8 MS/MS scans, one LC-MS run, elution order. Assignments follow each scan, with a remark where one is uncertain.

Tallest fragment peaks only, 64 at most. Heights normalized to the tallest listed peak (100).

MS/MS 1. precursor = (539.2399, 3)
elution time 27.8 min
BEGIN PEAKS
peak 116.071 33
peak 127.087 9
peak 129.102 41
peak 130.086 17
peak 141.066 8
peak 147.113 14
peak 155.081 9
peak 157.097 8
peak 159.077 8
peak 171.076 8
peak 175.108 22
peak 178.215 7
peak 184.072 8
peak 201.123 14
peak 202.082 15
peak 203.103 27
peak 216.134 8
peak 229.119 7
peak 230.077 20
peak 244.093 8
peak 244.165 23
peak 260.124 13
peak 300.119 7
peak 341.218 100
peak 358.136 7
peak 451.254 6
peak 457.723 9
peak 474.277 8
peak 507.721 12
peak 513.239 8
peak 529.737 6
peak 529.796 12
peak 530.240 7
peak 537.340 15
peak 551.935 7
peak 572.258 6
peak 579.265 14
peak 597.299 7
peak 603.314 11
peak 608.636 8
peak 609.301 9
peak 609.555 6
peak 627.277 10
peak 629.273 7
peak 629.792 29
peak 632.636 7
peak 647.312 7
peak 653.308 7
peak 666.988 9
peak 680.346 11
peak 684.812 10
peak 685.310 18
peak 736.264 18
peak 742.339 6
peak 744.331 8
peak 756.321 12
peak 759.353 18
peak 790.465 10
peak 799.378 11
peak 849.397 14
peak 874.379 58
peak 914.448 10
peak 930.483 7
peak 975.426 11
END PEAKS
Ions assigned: none
Proposed peptide: no reliable match

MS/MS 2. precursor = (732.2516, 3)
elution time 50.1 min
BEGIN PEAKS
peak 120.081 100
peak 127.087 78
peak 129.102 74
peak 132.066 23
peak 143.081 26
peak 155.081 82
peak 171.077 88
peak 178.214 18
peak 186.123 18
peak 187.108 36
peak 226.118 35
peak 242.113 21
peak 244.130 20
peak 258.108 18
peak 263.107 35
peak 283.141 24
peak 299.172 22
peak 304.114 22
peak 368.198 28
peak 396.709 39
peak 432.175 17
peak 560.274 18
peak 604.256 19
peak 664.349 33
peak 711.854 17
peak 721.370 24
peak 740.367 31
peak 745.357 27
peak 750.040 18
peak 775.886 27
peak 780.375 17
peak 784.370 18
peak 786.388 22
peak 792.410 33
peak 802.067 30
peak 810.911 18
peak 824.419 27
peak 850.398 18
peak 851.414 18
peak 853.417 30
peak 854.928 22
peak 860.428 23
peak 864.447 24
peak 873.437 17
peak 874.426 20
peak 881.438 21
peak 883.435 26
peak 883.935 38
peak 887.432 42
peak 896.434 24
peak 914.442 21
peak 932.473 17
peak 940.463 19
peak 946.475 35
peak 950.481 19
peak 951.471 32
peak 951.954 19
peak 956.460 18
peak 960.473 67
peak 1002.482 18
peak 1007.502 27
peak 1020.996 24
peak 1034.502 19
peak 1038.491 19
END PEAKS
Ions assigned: none
Proposed peptide: not identified

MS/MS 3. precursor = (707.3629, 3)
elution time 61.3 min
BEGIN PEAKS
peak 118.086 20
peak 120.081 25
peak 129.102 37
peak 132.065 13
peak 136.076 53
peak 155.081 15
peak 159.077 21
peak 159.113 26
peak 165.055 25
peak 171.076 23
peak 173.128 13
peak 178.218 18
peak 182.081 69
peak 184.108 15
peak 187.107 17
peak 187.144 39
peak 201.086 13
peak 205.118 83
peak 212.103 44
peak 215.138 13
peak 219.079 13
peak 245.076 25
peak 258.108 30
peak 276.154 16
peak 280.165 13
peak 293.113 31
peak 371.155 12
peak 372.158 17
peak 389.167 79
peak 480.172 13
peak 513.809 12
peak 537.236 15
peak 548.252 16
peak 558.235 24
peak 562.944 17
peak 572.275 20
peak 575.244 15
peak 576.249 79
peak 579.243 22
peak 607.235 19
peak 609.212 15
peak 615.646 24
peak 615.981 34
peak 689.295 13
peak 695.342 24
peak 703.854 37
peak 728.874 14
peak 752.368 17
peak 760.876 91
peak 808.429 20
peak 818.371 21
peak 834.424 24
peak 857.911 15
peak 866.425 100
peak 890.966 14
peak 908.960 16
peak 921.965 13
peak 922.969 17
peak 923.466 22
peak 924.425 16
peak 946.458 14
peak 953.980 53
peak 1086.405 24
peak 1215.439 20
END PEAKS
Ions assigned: none
Proposed peptide: no reliable match

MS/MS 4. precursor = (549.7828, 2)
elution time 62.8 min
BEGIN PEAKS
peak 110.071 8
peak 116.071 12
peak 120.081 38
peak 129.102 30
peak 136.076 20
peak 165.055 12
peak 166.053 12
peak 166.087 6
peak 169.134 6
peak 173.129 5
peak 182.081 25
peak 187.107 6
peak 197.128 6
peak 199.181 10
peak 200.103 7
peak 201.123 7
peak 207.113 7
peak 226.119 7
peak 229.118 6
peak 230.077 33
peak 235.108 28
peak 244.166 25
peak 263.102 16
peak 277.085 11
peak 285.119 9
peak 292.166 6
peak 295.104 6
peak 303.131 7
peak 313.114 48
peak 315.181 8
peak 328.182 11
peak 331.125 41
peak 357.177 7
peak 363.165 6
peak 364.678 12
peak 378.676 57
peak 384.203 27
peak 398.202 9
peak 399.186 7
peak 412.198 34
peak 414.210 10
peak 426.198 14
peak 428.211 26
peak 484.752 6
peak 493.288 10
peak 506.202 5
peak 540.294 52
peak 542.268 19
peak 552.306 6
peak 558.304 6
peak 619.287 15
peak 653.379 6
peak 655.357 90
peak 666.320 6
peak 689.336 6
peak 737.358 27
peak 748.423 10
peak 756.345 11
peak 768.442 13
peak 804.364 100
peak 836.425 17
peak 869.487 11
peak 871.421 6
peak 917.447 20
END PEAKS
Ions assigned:
- y1, 116.07
- y2, 244.17
- y5, 558.30
- y6, 655.36
- y6++, 328.18
- y7, 768.44
- y8, 869.49
- b2, 230.08
- b3, 331.13
- b3-H2O, 313.11
- b4-H2O, 426.20
- a3, 303.13
- int(PAG), 226.12
- int(PAGW), 412.20
- int(PAGWK), 540.29
Proposed peptide: DNTLPAGWKP
Est. probability: 98%
Precursor error: +0.4 ppm; Backbone bonds with an ion: 6 of 9; Species: Homo sapiens; Residues whose order the peaks leave open: D1-N2, A6-W8

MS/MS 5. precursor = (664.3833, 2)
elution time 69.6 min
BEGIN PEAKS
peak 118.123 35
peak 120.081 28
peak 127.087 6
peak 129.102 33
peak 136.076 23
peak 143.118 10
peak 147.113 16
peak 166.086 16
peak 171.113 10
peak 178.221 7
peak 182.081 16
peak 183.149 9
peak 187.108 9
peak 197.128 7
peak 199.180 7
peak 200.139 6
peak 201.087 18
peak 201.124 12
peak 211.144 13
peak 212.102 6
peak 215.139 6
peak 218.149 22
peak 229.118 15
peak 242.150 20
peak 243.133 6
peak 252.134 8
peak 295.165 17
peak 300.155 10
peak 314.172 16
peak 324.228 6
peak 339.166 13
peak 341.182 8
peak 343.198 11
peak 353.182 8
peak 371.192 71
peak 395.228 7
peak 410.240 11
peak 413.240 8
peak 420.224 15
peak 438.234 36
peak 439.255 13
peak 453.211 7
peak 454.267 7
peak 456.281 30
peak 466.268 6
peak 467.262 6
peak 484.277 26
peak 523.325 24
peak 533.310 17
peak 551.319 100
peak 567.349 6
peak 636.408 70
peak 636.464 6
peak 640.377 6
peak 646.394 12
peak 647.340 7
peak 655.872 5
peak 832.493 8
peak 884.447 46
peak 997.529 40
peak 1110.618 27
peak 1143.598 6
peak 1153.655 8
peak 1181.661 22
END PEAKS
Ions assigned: none
Proposed peptide: no confident match

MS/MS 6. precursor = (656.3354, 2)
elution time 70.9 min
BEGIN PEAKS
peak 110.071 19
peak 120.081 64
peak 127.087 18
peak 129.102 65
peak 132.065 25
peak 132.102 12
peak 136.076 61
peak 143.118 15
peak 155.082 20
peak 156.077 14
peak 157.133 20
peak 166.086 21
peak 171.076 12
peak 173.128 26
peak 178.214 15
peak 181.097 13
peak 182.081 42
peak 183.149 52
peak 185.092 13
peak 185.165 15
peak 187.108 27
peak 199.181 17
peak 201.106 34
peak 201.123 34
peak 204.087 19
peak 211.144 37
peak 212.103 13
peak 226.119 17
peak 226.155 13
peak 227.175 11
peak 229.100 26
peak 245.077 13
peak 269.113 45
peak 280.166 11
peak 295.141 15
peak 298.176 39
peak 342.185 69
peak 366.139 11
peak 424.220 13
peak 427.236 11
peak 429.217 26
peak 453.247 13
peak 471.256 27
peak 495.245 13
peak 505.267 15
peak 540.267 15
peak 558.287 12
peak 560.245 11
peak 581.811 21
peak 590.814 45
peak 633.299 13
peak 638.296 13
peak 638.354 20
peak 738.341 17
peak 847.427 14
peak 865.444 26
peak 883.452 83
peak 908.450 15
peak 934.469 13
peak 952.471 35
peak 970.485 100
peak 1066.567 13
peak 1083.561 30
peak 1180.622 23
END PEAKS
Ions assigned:
- y1, 132.10
- y4, 471.26
- y5, 558.29
- y8, 883.45
- y9, 970.49
- y10, 1083.56
- y11, 1180.62
- y11++, 590.81
- b2, 229.10
- b3, 342.19
- b4, 429.22
- b10++, 540.27
- y4-H2O, 453.25
- y8-H2O, 865.44
- y9-H2O, 952.47
- y11-H2O++, 581.81
- a2, 201.11
- int(PIS-H2O), 280.17
- int(PIS), 298.18
- Imm-H, 110.07
Proposed peptide: MPISPDLSHTTL
Est. probability: 50%
Close rivals: MPLSPDLSHTTL 50%

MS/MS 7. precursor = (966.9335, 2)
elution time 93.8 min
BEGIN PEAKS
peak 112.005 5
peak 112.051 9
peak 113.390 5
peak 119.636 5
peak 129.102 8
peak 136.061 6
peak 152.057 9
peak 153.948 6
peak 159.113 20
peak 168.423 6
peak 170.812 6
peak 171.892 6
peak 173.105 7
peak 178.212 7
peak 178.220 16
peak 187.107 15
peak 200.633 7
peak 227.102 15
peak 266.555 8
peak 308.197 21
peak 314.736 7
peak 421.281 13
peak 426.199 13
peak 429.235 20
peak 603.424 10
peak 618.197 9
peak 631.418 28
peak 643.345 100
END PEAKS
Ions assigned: none
Proposed peptide: no peptide assigned

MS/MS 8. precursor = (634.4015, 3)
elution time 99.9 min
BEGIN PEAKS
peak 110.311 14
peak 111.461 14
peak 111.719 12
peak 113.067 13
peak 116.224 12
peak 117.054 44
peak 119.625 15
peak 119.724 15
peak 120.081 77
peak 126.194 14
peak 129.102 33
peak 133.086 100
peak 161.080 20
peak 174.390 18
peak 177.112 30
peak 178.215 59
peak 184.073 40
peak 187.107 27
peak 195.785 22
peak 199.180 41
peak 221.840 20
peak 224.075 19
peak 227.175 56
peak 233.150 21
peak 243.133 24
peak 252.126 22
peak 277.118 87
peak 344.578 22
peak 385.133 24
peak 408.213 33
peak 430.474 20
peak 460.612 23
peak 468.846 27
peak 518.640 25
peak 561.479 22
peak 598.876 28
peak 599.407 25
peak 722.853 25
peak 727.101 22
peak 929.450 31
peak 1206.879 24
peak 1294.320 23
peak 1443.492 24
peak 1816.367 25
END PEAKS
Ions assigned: none
Proposed peptide: no peptide assigned

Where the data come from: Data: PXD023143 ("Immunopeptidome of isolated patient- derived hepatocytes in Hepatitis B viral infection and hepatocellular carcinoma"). The sample analysed here came from Homo sapiens. Protease treatment was omitted before the peptides were measured. The measurements used Orbitrap Fusion Lumos as the mass spectrometer and HCD for fragmentation.